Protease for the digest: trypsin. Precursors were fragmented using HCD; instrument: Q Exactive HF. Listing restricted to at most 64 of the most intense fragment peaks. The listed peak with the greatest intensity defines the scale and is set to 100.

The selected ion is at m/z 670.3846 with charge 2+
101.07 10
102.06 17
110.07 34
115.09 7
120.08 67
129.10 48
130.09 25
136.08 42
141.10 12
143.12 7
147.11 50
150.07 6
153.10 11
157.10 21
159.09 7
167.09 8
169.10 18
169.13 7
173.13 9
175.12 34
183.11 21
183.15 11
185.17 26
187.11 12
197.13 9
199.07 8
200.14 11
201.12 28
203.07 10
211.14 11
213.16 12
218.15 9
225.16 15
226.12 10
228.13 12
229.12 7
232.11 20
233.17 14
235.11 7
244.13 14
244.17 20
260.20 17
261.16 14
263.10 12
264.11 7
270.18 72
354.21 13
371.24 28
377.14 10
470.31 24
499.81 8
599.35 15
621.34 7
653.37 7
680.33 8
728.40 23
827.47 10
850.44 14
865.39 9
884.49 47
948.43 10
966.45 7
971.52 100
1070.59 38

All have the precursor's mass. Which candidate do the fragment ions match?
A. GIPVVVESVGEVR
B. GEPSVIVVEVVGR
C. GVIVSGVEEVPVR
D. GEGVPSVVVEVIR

Answer C: GVIVSGVEEVPVR. Matched b and y ion counts: 1 for A, 1 for B, 11 for C and 1 for D.

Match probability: 99%
Assigned peaks:
mz,ion
175.12,y_1
371.24,y_3
470.31,y_4
599.35,y_5
728.40,y_6
827.47,y_7
884.49,y_8
971.52,y_9
1070.59,y_10
157.10,b_2
270.18,b_3
354.21,y_3-17
129.10,a_2
226.12,int. VSG-18
244.13,int. VSG
102.06,imm(E)